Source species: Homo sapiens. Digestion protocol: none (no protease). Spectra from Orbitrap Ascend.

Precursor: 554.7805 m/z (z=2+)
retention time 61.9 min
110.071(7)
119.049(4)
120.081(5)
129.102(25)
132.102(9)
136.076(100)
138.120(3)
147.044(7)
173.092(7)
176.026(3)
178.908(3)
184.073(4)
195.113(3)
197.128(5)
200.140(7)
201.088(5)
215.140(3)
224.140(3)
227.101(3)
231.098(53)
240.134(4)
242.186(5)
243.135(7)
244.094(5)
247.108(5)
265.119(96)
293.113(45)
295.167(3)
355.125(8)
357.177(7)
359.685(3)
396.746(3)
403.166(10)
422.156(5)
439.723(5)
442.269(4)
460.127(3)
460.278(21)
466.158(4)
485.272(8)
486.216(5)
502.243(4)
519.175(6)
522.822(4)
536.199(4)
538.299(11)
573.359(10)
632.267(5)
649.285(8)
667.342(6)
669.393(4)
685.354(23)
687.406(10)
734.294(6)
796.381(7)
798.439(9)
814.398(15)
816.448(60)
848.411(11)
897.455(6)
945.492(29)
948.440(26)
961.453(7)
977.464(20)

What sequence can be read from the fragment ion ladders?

A neutral mass of 1107.546 Da follows from the precursor at m/z 554.7805 with charge 2+.

y series read C-terminus first; origin at water plus a proton (19.018):
y1 132.102: +113.084 = L/I
y? 460.278: +328.176 = an unassigned stretch
y? 573.359: +113.081 = L/I
y? 687.406: +114.047 = N
y? 816.448: +129.042 = E
y? 945.492: +129.044 = E
How far from the last y ion to MH+? 163.06 = Y

b series, N-terminal end first, starting from the mass of a proton (1.007):
b2 293.113: +292.106 = a gap that fits E + Y (order open)
b3 422.156: +129.043 = E
b4 536.199: +114.043 = N
b5 649.285: +113.086 = L/I
b7 848.411: +199.126 = a gap that fits A + K (order open)
b8 977.464: +129.053 = E
Final b -> MH+ less water: 113.08 = L/I

So far the sequence reads YEENL[gap 199.126]EL, with masses in place of the unread parts. L stands for leucine or isoleucine, which have the same mass.

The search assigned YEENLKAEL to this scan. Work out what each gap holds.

KA weighs 199.132, for the gap of 199.126.
The whole peptide comes to 1107.545 Da, against 1107.546 measured.

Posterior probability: 99%
Peak identities:
132.102,y1 +L
460.278,y4 +KAE
573.359,y5 +L
687.406,y6 +N
816.448,y7 +E
945.492,y8 +E
293.113,b2 +YE
422.156,b3 +E
536.199,b4 +N
649.285,b5 +L
848.411,b7 +KA
977.464,b8 +E
243.135,y2-H2O
442.269,y4-H2O
669.393,y6-H2O
798.439,y7-H2O
519.175,b4-NH3
265.119,a2
173.092,int AE-CO
200.140,int KA
201.088,int AE
242.186,int LK
244.094,int EN
357.177,int ENL
485.272,int ENLK
136.076,imm Y